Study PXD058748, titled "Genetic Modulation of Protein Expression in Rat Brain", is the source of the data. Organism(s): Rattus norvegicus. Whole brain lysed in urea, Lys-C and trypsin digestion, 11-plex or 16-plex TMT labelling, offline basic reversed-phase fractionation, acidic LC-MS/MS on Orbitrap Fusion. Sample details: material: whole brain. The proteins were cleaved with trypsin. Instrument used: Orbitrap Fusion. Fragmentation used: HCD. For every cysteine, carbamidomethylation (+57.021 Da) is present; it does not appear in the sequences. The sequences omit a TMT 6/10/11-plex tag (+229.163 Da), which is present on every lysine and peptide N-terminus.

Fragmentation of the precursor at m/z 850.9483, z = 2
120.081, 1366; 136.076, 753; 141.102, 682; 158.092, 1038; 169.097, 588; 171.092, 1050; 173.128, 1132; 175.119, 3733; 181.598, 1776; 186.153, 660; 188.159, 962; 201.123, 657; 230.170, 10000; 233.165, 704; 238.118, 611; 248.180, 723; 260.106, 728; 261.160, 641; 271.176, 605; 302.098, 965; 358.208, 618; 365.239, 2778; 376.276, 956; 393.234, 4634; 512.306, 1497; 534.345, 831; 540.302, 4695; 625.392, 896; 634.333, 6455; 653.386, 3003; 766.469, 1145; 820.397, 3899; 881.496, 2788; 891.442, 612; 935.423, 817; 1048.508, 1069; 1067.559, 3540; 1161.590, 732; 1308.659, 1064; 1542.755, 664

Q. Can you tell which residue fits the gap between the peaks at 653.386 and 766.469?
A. The spacing comes out at 113.083. That corresponds to leucine or isoleucine (L/I), residue mass 113.084.

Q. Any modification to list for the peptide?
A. None to report.

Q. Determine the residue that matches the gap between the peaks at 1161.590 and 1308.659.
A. The gap amounts to 147.069; the matching residue is phenylalanine (F) at residue mass 147.068.

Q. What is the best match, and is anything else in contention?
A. YFLLDADMQSLR
Conf.: secure, 99%
Alternative assignments: none

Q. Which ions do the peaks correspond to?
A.
F immonium 120.081
Y immonium 136.076
y1-17 158.092
internal SL-28 173.128
y1 175.119
internal SL 201.123
whole tag 230.170
internal FL-28 233.165
internal MQ 260.106
internal FL 261.160
y2-17 271.176
internal DAD 302.098
y3-17 358.208
a1 365.239
b1 393.234
a2 512.306
b2 540.302
a3 625.392
y5 634.333
b3 653.386
b4 766.469
y7 820.397
b5 881.496
y8 935.423
y9 1048.508
b7 1067.559
y10 1161.590
y11 1308.659

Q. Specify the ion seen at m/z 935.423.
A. m/z 935.423, ion y8, the last 8 residues (DADMQSLR), charge 1+.